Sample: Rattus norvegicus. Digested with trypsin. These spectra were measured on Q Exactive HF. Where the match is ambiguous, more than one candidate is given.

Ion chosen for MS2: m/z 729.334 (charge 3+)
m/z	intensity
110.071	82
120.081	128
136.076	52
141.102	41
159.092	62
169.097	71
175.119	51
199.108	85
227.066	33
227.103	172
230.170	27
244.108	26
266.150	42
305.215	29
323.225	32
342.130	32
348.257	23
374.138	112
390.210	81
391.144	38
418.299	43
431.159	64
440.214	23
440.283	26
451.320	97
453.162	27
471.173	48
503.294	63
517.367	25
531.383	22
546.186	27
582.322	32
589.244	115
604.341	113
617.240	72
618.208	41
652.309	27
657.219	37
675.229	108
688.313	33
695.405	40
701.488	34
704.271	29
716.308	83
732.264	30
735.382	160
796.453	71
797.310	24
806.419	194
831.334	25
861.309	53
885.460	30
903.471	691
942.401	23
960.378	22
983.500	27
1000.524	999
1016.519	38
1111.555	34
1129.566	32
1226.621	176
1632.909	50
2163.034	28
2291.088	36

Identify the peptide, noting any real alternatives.
1) [+42.0106]-SDPEM[+15.9949]GWVPEPPAMTLGASR [confident, 99%]

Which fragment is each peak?
175.119 [y1]; 390.210 [y4]; 503.294 [y5]; 604.341 [y6]; 735.382 [y7]; 806.419 [y8]; 903.471 [y9]; 1000.524 [y10]; 1129.566 [y11]; 1226.621 [y12]; 342.130 [b3]; 471.173 [b4]; 618.208 [b5]; 675.229 [b6]; 861.309 [b7]; 960.378 [b8]; 885.460 [y9-H2O]; 983.500 [y10-NH3]; 1111.555 [y11-H2O]; 227.066 [b2-H2O]; 453.162 [b4-H2O]; 657.219 [b6-H2O]; 797.310 [b7-CH4SO]; 141.102 [internal-PA-CO]; 169.097 [internal-PA]; 199.108 [internal-PE-CO]; 227.103 [internal-PE]; 244.108 [internal-GW]; 266.150 [internal-PPA]; 374.138 [internal-PEM[+15.9949]]; 391.144 [internal-M[+15.9949]GW]; 431.159 [internal-PEM[+15.9949]G]; 617.240 [internal-PEM[+15.9949]GW]; 716.308 [internal-PEM[+15.9949]GWV]; 159.092 [W immonium]

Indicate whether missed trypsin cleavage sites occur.
The peptide contains none.

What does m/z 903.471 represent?
That peak, m/z 903.471, is y9: the last 9 residues (PAMTLGASR), charge 1+.

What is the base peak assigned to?
It is y10 at m/z 1000.524: the last 10 residues (PPAMTLGASR), charge 1+.